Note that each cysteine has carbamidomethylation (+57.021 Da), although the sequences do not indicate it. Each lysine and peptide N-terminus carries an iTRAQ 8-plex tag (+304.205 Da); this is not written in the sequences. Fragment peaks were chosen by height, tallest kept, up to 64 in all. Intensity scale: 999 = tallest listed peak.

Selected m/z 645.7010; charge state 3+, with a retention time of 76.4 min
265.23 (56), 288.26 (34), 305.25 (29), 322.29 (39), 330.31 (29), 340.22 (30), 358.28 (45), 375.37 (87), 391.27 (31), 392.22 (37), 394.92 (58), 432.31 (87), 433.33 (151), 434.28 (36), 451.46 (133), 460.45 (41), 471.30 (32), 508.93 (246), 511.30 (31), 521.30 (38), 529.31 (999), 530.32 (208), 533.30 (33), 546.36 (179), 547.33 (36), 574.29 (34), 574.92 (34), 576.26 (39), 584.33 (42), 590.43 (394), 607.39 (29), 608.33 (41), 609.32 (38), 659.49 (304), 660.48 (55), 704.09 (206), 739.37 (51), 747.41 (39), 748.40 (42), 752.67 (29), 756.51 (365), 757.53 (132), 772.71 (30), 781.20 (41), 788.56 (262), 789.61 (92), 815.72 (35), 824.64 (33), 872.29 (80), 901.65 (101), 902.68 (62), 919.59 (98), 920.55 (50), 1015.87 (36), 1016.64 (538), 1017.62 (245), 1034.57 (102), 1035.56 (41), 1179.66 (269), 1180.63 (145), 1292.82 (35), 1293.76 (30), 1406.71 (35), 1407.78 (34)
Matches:
#1 QLIELDYLNPGSIR	high, 99%
Formula: C80[13C]7H143N22[15N]O26
Precursor error: +1.6 ppm
Source protein: Probable ATP-dependent RNA helicase DDX20 (Ddx20, F1MAM8)
Location: 193-206
Observed mass: 1934.081 Da
Residues whose order the peaks leave open: I13-R14
Peak labels: 265.23 = y5²⁺, 288.26 = y2, 322.29 = y6²⁺, 358.28 = y3-NH3, 375.37 = y3, 432.31 = y4, 433.33 = b1, 434.28 = b1 isotope, 451.46 = y8-H2O²⁺ or b5²⁺, 460.45 = y8²⁺, 508.93 = y9-H2O²⁺ or b6²⁺, 511.30 = y5-H2O, 529.31 = y5, 530.32 = y5 isotope, 546.36 = b2, 547.33 = b2 isotope, 574.29 = y10²⁺, 590.43 = b7²⁺, 659.49 = b3, 660.48 = b3 isotope, 704.09 = b9²⁺, 752.67 = b10²⁺, 756.51 = y7, 757.53 = y7 isotope, 781.20 = b11²⁺, 788.56 = b4, 789.61 = b4 isotope, 824.64 = b12²⁺, 872.29 = b13-H2O²⁺, 901.65 = b5, 902.68 = b5 isotope, 919.59 = y8, 920.55 = y8 isotope, 1016.64 = b6, 1017.62 = b6 isotope, 1034.57 = y9, 1035.56 = y9 isotope, 1179.66 = b7, 1180.63 = b7 isotope, 1292.82 = b8, 1293.76 = b8 isotope, 1406.71 = b9, 1407.78 = b9 isotope

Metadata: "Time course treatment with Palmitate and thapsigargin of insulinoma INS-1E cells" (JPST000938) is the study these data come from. The sample derives from Rattus rattus. Experimental condition: material: INS-1E insulinoma cells; strain: INS-1E. The protein sample was treated with trypsin for digestion. Recorded with CID fragmentation (instrument: LTQ Orbitrap Velos). Low-resolution MS/MS; allow 0.5 m/z on fragment masses.